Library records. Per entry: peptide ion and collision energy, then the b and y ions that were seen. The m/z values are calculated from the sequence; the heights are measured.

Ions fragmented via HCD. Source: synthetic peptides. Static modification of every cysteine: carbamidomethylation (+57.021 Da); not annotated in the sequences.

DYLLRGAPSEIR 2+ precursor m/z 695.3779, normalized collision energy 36
288.203: 1000 y2, 637.864: 930 y11^2, 1102.553: 630 b10, 729.389: 500 y7, 175.119: 460 y1, 279.098: 410 b2
601.330: 230 y5, 392.182: 210 b3, 789.425: 140 b7, 661.367: 100 b5, 973.510: 90 b9, 672.367: 70 y6
499.791: 50 y9^2, 556.333: 40 y10^2, 1215.637: 40 b11, 718.388: 30 b6, 443.249: 20 y8^2, 505.266: 10 b4

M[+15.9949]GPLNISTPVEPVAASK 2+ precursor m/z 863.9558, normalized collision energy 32
572.340: 1000 y6, 897.504: 700 y9, 1085.584: 700 y11, 376.219: 320 y4, 302.117: 250 b3, 642.328: 240 b6
529.244: 210 b5, 998.552: 210 y10, 305.182: 200 y3, 1198.668: 200 y12, 701.383: 190 y7, 234.145: 180 y2
205.064: 130 b2, 415.201: 130 b4, 1312.711: 130 y13, 147.113: 60 y1, 830.408: 40 b8, 1155.571: 40 b11
475.287: 30 y5, 729.360: 30 b7, 800.451: 30 y8, 543.295: 10 y11^2, 761.927: 10 y15^2, 1425.795: 10 y14
1522.848: 10 y15

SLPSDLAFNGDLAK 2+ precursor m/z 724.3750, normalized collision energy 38
764.394: 1000 y7, 835.431: 1000 y8, 1150.574: 660 y11, 617.325: 620 y6, 331.234: 460 y3, 385.208: 460 b4
503.282: 460 y5, 1063.542: 420 y10, 218.150: 390 y2, 948.515: 380 y9, 147.113: 370 y1, 201.123: 310 b2
1247.627: 250 y12, 446.261: 130 y4, 624.317: 90 y12^2, 298.176: 20 b3, 1002.489: 20 b10

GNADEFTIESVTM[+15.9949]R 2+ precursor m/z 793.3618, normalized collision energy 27
738.345: 1000 y6, 952.477: 900 y8, 851.429: 590 y7, 609.302: 580 y5, 1099.545: 560 y9, 172.072: 430 b2
423.202: 350 y3, 487.178: 230 b5, 1228.588: 190 y10, 243.109: 180 b3, 358.136: 180 b4, 522.270: 170 y4
1343.615: 170 y11, 634.247: 110 b6, 735.294: 90 b7, 175.119: 70 y1, 322.154: 60 y2, 1414.652: 50 y12
848.378: 40 b8, 977.421: 30 b9, 550.276: 20 y9^2, 707.830: 10 y12^2

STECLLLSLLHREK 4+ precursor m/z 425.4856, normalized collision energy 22
498.303: 1000 y8^2, 441.761: 310 y7^2, 554.846: 280 y9^2, 591.244: 170 b5, 478.160: 120 b4, 332.538: 40 y8^3
398.245: 40 y6^2, 569.315: 40 y4, 704.328: 40 b6, 611.388: 30 y10^2, 682.399: 30 y5, 189.087: 20 b2
341.703: 20 y5^2, 370.233: 20 y9^3, 318.130: 10 b3, 691.403: 10 y11^2

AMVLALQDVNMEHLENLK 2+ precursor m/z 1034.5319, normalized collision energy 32
302.153: 1000 b3, 203.085: 790 b2, 486.274: 580 b5, 415.237: 420 b4, 1341.647: 380 y11, 1469.705: 340 y12
1582.789: 320 y13, 753.425: 310 y6, 1127.551: 300 y9, 1452.697: 290 b13, 1653.827: 260 y14, 1226.620: 220 y10
599.359: 170 b6, 503.282: 160 y4, 616.366: 140 y5, 374.240: 130 y3, 882.468: 120 y7, 1013.508: 120 y8
147.113: 110 y1, 791.898: 110 y13^2, 883.959: 90 y15^2, 726.852: 80 b13^2, 1565.781: 80 b14, 1766.911: 80 y15
260.197: 60 y2, 783.394: 40 b14^2, 827.417: 40 y14^2, 842.444: 40 b8, 933.493: 40 y16^2, 735.356: 30 y12^2

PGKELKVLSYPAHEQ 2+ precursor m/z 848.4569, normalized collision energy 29
581.268: 1000 y5, 147.076: 570 y1, 413.178: 550 y3, 775.422: 540 b14^2, 1043.516: 500 y9, 525.303: 440 b5
412.219: 420 b4, 831.363: 370 y7, 1115.646: 360 b10, 944.447: 330 y8, 710.901: 320 b13^2, 283.176: 290 b3
653.398: 290 b6, 752.466: 290 b7, 1171.611: 280 y10, 1284.695: 280 y11, 744.331: 250 y6, 865.551: 250 b8
1283.736: 190 b12, 484.215: 150 y4, 952.583: 140 b9, 276.119: 100 y2, 771.420: 90 y13^2, 1413.737: 80 y12
155.081: 60 b2, 799.930: 60 y14^2

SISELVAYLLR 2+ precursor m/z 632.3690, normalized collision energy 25
1063.615: 1000 y9, 847.540: 970 y7, 734.456: 840 y6, 635.388: 790 y5, 201.123: 440 b2, 564.350: 200 y4
417.198: 190 b4, 976.583: 190 y8, 530.282: 120 b5, 532.311: 100 y9^2, 288.155: 90 b3, 288.203: 90 y2
401.287: 90 y3, 175.119: 80 y1, 629.350: 50 b6

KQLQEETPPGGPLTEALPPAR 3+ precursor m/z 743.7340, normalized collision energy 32
440.262: 1000 y4, 686.883: 390 y14^2, 624.383: 290 y6, 854.473: 250 y8, 753.425: 220 y7, 553.346: 210 y5
857.436: 200 b7, 175.119: 110 y1, 1165.585: 90 b11, 343.209: 80 y3, 220.634: 70 y4^2, 631.822: 60 b12^2
638.356: 60 y13^2, 756.389: 50 b6, 583.296: 40 b11^2, 627.346: 40 b5, 738.888: 40 b14^2, 1064.610: 40 y10
1275.706: 40 y13, 370.245: 30 b3, 498.303: 30 b4, 532.809: 30 y10^2, 688.364: 30 b13^2, 967.557: 30 y9
1178.653: 30 y12, 954.489: 20 b8, 1108.563: 20 b10, 257.161: 10 b2, 429.222: 10 b7^2, 477.748: 10 b8^2
803.410: 10 b15^2

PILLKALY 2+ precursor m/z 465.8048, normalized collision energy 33
211.144: 1000 b2, 494.297: 570 y4, 720.465: 510 y6, 324.228: 490 b3, 182.081: 460 y1, 607.381: 320 y5
833.549: 200 y7, 295.165: 190 y2, 636.444: 170 b6, 375.268: 120 b7^2, 437.312: 120 b4, 565.407: 90 b5

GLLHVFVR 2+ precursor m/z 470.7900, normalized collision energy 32
329.195: 1000 y5^2, 520.324: 990 y4, 657.383: 910 y5, 421.256: 600 y3, 770.467: 300 y6, 385.737: 280 y6^2
175.119: 180 y1, 171.113: 160 b2, 274.187: 50 y2, 667.393: 40 b6, 442.279: 30 y7^2, 284.197: 20 b3
766.461: 20 b7

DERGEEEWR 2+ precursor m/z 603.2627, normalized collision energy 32
545.749: 1000 y8^2, 361.198: 400 y2, 845.327: 240 b7, 481.228: 140 y7^2, 805.348: 130 y6, 175.119: 110 y1
716.285: 70 b6, 490.241: 60 y3, 619.283: 60 y4, 401.178: 40 b3, 245.077: 30 b2, 587.242: 30 b5
1031.406: 30 b8, 748.326: 20 y5

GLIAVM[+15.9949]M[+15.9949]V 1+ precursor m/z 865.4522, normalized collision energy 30
412.157: 1000 y3, 355.234: 400 b4, 265.122: 330 y2, 284.197: 330 b3, 511.225: 210 y4, 582.263: 140 y5
454.302: 100 b5, 601.338: 80 b6, 748.373: 60 b7, 171.113: 40 b2, 695.347: 40 y6